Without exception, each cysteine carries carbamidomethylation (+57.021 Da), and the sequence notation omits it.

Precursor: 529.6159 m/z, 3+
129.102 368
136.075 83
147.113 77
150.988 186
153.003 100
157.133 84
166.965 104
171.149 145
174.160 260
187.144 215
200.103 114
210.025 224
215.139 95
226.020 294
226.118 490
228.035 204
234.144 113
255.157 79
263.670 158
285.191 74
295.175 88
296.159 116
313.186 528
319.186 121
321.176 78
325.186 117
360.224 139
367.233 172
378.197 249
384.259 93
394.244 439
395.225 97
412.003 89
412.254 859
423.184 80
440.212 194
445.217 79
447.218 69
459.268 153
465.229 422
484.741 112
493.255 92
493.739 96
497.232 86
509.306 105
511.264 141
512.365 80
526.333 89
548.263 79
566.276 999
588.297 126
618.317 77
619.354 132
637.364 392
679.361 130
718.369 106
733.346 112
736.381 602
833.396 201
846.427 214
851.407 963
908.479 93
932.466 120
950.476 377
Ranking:
- QALVPQVDGLTSGSSK - 0.99
Precursor mass error: -3.3 ppm; Matched intensity: 71%; Bond coverage: 14 of 15; Neutral mass: 1585.826 Da
Assigned peaks: 129.102: y1-H2O, 147.113: y1, 187.144: internal LT-CO, 200.103: b2, 215.139: internal LT, 226.118: internal PQ, 234.144: y2, 285.191: a3, 295.175: b3-H2O, 296.159: b3-NH3, 313.186: b3, 321.176: y3, 325.186: internal VPQ, 378.197: y4, 384.259: a4, 394.244: b4-H2O, 395.225: b4-NH3, 412.254: b4, 440.212: internal PQVD, 447.218: y5-H2O, 465.229: y5, 497.232: internal PQVDG, 509.306: b5, 548.263: y6-H2O, 566.276: y6, 588.297: y12 2+, 619.354: b6-H2O, 637.364: b6, 679.361: y7, 718.369: y8-H2O, 736.381: y8, 833.396: y9-H2O, 851.407: y9, 908.479: b9, 932.466: y10-H2O, 950.476: y10

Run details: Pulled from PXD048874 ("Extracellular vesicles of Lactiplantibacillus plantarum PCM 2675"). Recorded for this sample: organism: Lactiplantibacillus plantarum; strain: PCM 2675; material: extracellular vesicles; medium: MRS agar. The digestion used trypsin. Instrument: Q Exactive HF.